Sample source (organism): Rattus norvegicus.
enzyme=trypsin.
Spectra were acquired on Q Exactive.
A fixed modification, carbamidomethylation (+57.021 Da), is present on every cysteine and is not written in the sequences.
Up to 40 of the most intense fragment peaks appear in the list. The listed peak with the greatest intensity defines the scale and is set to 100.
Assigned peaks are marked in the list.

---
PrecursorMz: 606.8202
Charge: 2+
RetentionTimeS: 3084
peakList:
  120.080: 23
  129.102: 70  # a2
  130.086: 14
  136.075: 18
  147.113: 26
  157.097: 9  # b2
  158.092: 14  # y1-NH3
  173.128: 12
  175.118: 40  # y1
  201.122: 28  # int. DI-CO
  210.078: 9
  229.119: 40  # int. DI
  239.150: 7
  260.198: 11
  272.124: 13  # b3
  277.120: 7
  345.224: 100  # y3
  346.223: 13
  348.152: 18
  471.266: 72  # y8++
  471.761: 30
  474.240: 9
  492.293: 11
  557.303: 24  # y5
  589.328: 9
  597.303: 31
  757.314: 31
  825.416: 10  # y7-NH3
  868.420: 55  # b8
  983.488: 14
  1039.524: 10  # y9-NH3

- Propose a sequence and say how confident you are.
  {"GVDVREPDIGR": "very strong"}

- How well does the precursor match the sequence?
  Using the theoretical m/z of 606.8202, one obtains an error of 0.0 ppm.